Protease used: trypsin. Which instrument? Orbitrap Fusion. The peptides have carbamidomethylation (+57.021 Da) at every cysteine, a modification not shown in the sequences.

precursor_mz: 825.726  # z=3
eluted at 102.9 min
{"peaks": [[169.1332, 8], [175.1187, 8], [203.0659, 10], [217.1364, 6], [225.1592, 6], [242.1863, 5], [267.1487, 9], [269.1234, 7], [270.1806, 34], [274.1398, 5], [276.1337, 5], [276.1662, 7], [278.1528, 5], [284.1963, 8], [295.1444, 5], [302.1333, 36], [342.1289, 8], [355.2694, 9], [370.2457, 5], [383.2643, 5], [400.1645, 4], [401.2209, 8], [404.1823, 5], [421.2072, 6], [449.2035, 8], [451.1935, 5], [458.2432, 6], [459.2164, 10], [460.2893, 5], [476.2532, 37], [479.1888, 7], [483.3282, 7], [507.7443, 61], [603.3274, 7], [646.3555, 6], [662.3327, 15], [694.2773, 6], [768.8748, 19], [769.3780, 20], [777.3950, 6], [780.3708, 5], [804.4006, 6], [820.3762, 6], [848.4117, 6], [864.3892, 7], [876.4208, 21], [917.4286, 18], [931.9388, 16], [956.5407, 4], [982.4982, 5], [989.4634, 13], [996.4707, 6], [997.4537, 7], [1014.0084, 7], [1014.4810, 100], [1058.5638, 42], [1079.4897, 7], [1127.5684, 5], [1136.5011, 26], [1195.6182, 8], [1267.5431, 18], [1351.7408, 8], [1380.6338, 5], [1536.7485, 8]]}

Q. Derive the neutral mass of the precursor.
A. 2474.156 Da, from (m/z − 1.00728) × 3.

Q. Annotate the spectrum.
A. y10+ at 1058.5638, b3+ at 302.1333, y17++ at 876.4208, y14++ M+1 at 769.3780, y14++ at 768.8748, y18-NH3++ at 931.9388, b2+ at 203.0659, y11+ at 1195.6182, y14+ at 1536.7485, b4+ at 449.2035, y1+ at 175.1187, internal-PED at 342.1289, y2+ at 276.1662, internal-PEDH at 479.1888, y7+ at 777.3950, y6+ at 646.3555, y15++ at 804.4006, a4+ at 421.2072, y4+ at 460.2893, a3+ at 274.1398

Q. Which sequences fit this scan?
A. SDVFFQGSAPEDHPALMGEALTR (0.99)

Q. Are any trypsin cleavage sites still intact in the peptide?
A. Missed cleavages: none.

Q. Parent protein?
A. Uncharacterized protein (SPO3312, Q5LNA0, Ruegeria pomeroyi), residues 153 to 175.

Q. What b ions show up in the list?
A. b2, b3 and b4.